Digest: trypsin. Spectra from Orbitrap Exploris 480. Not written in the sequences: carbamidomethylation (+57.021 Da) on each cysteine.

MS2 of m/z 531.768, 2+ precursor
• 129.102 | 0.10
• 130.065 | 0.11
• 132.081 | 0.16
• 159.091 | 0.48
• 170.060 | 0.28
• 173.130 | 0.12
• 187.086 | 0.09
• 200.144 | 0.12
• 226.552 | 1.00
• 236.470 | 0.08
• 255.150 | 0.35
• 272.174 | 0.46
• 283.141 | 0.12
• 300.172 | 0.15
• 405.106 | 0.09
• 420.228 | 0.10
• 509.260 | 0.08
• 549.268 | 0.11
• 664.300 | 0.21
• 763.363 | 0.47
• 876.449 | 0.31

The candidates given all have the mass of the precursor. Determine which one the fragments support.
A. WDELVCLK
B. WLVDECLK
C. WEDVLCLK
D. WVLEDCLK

Select B (WLVDECLK).

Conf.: 99%
Ion assignments:
159.091: imm W
763.363: y(6)
272.174: a(2)
876.449: y(7)
664.300: y(5)
300.172: b(2)
549.268: y(4)
129.102: y(1)-H2O
420.228: y(3)
405.106: int DEC